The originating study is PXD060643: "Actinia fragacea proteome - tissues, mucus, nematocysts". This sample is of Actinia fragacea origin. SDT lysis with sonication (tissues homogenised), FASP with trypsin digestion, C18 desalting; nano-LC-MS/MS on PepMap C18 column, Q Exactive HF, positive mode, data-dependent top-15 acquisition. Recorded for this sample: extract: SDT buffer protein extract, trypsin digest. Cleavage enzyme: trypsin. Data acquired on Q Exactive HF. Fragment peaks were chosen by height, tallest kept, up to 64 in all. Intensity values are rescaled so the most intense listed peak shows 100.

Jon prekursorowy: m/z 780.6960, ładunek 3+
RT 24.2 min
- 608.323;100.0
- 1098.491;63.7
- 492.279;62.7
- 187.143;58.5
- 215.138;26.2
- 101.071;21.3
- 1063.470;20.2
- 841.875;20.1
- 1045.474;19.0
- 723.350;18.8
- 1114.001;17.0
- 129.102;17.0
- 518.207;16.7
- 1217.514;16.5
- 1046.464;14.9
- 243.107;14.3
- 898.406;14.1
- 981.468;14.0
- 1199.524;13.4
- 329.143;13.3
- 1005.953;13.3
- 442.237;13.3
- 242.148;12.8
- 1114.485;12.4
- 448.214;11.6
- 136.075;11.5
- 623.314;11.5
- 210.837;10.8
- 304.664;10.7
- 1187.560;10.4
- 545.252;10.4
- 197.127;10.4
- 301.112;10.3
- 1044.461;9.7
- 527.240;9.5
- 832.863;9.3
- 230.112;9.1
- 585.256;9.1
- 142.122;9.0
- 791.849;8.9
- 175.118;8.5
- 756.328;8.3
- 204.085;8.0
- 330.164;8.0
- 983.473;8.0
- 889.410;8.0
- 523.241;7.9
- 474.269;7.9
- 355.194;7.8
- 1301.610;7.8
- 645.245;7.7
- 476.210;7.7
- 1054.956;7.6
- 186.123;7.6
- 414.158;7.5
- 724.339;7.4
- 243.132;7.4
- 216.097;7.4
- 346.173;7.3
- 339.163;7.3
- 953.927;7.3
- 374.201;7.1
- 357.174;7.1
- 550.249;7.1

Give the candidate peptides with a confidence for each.
ITDSQLTASSHTPYDDPHQAR (strong)

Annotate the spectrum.
m/z 101.071: imm. Q
m/z 136.075: imm. Y
m/z 175.118: y1+
m/z 187.143: a2+
m/z 197.127: b2-H2O+
m/z 215.138: b2+
m/z 216.097: int SQ
m/z 242.148: int QL
m/z 304.664: y5++
m/z 330.164: b3+
m/z 527.240: b5-H2O+
m/z 545.252: b5+
m/z 608.323: y5+
m/z 723.350: y6+
m/z 832.863: y15-H2O++
m/z 841.875: y15++
m/z 889.410: y16-H2O++
m/z 898.406: y16++
m/z 953.927: y17-NH3++
m/z 1005.953: y18++
m/z 1054.956: y19-NH3++
m/z 1063.470: y19++
m/z 1098.491: y9+
m/z 1114.001: y20++
m/z 1199.524: y10+

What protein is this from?
Metalloendopeptidase (LOC116305174, A0A6P8IUE1, Actinia tenebrosa), residues 284 to 304.

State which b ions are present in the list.
b2, b3 and b5.

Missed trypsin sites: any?
No missed sites.